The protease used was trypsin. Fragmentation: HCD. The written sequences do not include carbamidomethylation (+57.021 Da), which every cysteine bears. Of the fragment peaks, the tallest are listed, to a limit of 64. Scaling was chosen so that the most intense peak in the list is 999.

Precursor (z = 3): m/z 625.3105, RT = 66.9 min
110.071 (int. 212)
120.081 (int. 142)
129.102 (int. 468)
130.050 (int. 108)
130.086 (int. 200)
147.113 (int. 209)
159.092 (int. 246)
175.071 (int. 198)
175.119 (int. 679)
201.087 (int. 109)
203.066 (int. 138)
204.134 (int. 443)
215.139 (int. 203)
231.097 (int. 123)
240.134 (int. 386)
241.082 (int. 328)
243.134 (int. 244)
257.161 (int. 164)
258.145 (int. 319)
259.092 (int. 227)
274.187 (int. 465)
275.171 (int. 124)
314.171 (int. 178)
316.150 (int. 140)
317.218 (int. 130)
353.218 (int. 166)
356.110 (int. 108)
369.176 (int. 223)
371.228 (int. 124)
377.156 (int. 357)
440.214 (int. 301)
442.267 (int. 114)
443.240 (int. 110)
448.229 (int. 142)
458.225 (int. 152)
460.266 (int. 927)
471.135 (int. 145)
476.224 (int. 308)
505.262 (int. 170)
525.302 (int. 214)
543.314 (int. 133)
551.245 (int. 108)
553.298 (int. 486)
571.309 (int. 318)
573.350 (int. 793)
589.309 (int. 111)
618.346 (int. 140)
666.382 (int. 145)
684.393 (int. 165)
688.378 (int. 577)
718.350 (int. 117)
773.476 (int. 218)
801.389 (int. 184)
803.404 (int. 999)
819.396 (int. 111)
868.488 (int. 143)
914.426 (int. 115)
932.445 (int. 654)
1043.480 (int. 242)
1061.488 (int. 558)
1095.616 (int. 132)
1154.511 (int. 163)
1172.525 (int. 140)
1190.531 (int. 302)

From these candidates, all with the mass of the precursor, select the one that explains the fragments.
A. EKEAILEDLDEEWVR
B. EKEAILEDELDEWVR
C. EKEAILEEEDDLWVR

C, sequence EKEAILEEEDDLWVR. Matched b and y ion counts: 11 for A, 10 for B and 13 for C.

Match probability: 0.99
Assignments:
| m/z | ion |
|---|---|
| 159.09 | imm. W |
| 175.12 | y1 |
| 201.09 | internal-EA |
| 215.14 | internal-LE-CO |
| 231.10 | internal-EE-CO |
| 240.13 | b2-H2O |
| 241.08 | internal-EE-H2O |
| 243.13 | internal-LE |
| 257.16 | y2-NH3 |
| 258.15 | b2 |
| 259.09 | internal-EE |
| 274.19 | y2 |
| 314.17 | internal-EAI |
| 369.18 | b3-H2O |
| 440.21 | b4-H2O |
| 442.27 | internal-KEAI |
| 443.24 | y3-NH3 |
| 458.23 | b4 |
| 460.27 | y3 |
| 543.31 | a5 |
| 553.30 | b5-H2O |
| 571.31 | b5 |
| 573.35 | y4 |
| 666.38 | b6-H2O |
| 684.39 | b6 |
| 688.38 | y5 |
| 803.40 | y6 |
| 932.45 | y7 |
| 1043.48 | y8-H2O |
| 1061.49 | y8 |
| 1172.53 | y9-H2O |
| 1190.53 | y9 |